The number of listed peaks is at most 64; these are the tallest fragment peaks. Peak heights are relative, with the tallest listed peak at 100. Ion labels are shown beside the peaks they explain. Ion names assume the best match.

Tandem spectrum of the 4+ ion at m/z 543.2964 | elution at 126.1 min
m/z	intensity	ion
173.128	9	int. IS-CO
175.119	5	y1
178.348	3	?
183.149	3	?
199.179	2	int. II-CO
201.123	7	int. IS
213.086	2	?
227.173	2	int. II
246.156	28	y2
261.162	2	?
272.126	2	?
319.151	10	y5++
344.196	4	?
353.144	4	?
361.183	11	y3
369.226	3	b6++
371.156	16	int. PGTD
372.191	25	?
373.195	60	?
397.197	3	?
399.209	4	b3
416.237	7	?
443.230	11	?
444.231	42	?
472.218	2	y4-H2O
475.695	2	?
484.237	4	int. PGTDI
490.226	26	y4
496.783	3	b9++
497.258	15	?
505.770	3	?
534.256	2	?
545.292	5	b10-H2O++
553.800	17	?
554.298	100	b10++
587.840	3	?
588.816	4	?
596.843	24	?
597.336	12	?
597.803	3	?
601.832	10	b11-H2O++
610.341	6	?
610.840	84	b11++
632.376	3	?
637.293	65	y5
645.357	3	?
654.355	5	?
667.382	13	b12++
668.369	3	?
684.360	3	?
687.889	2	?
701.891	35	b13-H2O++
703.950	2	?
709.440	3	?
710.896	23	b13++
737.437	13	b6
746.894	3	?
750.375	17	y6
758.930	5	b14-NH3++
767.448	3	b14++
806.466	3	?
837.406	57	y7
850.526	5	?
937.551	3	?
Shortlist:
* [Carbamidomethyl]-RGQKPLPGTDIISLFEDAR 50%
* none of these 50%
Precursor neutral mass: 2169.156 Da

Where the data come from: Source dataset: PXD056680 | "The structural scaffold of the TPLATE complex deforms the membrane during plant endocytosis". Sample from Arabidopsis thaliana. The proteins underwent trypsin digestion.